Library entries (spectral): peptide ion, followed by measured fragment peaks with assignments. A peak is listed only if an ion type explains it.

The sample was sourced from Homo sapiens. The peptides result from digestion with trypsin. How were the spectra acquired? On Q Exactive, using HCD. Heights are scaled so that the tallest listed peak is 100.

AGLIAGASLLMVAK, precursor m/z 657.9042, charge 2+
104.054	24	immonium M
129.067	12	b2
129.104	36	y1-H2O
130.088	13	y1-NH3
147.115	32	y1
201.125	34	y2-NH3
214.160	17	a3
218.153	16	y2
242.152	100	b3
313.191	29	int. IAGA
317.225	11	y3
327.244	24	a4
355.238	16	b4
381.230	11	y7++
448.265	14	y4
537.326	12	y11++
761.460	16	y7
889.529	79	y9
960.571	96	y10
How sure: 0.99

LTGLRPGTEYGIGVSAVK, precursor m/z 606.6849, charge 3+
129.104	47	y1-H2O
130.087	23	y1-NH3
136.078	61	immonium Y
147.115	33	y1
187.146	61	a2
215.143	26	b2
246.184	14	y2
327.218	9	int. GLR
404.257	17	y4
516.302	16	y15+++
560.348	51	y6
730.456	34	y8
802.456	100	y16++
844.457	9	y17-NH3++
852.979	68	y17++
925.525	34	b9
1145.602	23	b11
How sure: 0.99